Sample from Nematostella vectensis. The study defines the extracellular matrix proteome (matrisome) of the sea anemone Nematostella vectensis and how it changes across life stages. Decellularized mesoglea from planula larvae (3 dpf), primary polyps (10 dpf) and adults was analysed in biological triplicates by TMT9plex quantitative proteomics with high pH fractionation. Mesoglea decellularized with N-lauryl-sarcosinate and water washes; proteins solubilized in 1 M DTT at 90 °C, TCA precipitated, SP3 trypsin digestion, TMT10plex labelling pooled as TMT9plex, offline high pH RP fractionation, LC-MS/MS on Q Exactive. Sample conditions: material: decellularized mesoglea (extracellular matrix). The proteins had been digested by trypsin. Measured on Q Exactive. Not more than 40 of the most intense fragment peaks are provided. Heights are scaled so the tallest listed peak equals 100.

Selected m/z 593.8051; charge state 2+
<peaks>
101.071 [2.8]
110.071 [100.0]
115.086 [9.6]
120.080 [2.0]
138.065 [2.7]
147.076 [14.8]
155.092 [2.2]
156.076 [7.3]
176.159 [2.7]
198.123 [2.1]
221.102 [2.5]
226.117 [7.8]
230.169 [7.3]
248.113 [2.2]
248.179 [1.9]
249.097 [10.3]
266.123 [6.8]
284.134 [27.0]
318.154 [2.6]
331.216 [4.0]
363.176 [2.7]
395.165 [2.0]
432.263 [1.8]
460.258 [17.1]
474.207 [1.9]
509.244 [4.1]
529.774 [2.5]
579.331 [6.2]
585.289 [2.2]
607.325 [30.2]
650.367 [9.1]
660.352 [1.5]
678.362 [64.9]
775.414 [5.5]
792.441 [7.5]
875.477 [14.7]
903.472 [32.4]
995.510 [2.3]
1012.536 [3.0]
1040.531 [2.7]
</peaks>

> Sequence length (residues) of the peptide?
It contains 8 residues.

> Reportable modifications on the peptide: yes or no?
Yes. Present: a TMT 6/10/11-plex tag on the N-terminus.

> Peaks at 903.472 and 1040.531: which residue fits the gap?
The spacing of 137.059 matches histidine (H), whose residue mass is 137.059.

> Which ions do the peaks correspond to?
mz,ion
147.076,y1
284.134,y2
509.244,y4
331.216,b1
460.258,b2
607.325,b3
678.362,b4
775.414,b5
903.472,b6
1040.531,b7
266.123,y2-H2O
395.165,y3-NH3
660.352,b4-H2O
432.263,a2
579.331,a3
650.367,a4
875.477,a6
1012.536,a7
585.289,prec-NH3++
198.123,internal PQ-CO
226.117,internal PQ
363.176,internal PQH
101.071,Imm-Q
110.071,Imm-H
120.080,Imm-F
230.169,tag ion

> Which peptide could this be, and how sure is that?
(tmt)-TEFAPQHQ, confident

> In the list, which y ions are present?
y1, y2 and y4.

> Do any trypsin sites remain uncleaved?
Zero.

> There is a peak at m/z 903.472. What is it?
The peak at m/z 903.472 is b6: the first 6 residues (TEFAPQ), charge 1+.